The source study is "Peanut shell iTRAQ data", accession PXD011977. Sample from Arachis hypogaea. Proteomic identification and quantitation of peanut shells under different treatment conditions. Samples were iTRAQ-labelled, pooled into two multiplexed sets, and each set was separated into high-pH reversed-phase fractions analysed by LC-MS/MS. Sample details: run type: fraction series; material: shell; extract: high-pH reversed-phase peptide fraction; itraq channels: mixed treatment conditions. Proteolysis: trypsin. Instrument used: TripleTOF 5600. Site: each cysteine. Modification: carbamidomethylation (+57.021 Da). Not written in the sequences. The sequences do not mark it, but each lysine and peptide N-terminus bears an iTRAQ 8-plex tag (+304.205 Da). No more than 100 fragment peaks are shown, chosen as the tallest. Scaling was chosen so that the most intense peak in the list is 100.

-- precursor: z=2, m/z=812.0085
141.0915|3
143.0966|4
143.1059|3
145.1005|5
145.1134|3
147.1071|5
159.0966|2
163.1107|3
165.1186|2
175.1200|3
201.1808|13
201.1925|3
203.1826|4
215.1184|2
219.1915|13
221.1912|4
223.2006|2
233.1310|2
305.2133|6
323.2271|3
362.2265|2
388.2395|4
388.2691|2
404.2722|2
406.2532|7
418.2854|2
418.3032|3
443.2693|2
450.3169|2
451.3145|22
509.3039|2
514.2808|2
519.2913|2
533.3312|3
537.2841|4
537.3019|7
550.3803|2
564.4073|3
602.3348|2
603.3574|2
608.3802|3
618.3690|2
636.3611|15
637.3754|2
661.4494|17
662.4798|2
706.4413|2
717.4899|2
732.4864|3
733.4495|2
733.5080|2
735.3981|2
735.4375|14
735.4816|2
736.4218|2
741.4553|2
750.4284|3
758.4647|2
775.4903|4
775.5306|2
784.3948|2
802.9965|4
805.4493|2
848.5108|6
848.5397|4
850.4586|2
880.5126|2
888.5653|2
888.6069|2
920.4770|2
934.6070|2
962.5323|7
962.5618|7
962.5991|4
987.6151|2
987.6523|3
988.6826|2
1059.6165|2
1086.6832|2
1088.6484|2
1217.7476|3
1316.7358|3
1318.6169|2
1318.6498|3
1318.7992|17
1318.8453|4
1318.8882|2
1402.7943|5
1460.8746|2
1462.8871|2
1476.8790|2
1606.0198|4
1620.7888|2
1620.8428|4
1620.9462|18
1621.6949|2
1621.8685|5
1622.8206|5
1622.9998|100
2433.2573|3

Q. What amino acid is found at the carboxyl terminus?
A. Lysine, i.e. K.

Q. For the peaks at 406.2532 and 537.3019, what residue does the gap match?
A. The residue matching the gap of 131.0487 is methionine (M), residue mass 131.0405.

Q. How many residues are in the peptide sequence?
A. The peptide has 9 residues.

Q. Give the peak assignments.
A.
ion	m/z
y(1) +K	451.3145
y(2) +L	564.4073
y(3) +P	661.4494
y(4) +N	775.4903
y(5) +L	888.5653
y(6) +V	987.6523
y(8) +MV	1217.7476
b(1) +T	406.2532
b(2) +M	537.3019
b(3) +V	636.3611
b(4) +V	735.4375
b(5) +L	848.5108
b(6) +N	962.5618
b(7) +P	1059.6165
y(4)-NH3	758.4647
b(2)-H2O	519.2913
b(3)-H2O	618.3690
a(2)	509.3039
a(3)	608.3802
parent-H2O 2+	802.9965
parent	1622.9998

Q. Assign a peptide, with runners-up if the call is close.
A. TMVVLNPLK
Estimated probability: 99%

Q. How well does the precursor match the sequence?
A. The theoretical value, m/z 812.0098, yields a relative error of -1.6 ppm.